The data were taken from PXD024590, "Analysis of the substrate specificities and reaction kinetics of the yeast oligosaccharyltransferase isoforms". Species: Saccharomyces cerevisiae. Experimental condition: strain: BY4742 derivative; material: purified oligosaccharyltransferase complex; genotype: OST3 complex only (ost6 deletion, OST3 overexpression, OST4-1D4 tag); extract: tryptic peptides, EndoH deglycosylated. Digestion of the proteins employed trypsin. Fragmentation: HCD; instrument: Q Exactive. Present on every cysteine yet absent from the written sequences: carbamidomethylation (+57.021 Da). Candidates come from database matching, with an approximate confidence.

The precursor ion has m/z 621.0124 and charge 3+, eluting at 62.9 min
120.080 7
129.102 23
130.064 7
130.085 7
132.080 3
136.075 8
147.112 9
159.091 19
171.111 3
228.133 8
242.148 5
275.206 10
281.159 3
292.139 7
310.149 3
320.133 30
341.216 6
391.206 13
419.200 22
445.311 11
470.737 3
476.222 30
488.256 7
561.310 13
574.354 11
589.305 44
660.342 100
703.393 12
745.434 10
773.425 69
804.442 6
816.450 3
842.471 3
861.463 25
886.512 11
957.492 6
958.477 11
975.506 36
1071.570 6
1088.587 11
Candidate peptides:
  [-17.0265]-QAHVGIALLNGTEEGLKK (99%)
Modified residues: cyclisation to pyroglutamate on the N-terminus
Elemental formula: C82H137N23O26
Theoretical neutral mass: 1860.0105 Da
Error: +2.6 ppm
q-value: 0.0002
From protein: Endoplasmic reticulum transmembrane helix translocase (SPF1, P39986)
Position in protein: 826-843
Taxon: Saccharomyces cerevisiae
Measured neutral mass: 1860.015 Da
Order not shown by the fragments: Q1-H3, G15-L16
Annotation: 147.112 y1, 275.206 y2, 445.311 y4, 574.354 y5, 703.393 y6, 804.442 y7, 861.463 y8, 975.506 y9, 488.256 y9++, 1088.587 y10, 320.133 b3, 419.200 b4, 476.222 b5, 589.305 b6, 660.342 b7, 773.425 b8, 886.512 b9, 129.102 y1-H2O, 130.085 y1-NH3, 957.492 y9-H2O, 958.477 y9-NH3, 1071.570 y10-NH3, 292.139 a3, 391.206 a4, 561.310 a6, 745.434 a8, 171.111 internal GI, 228.133 internal LN, 242.148 internal GIA, 341.216 internal LLN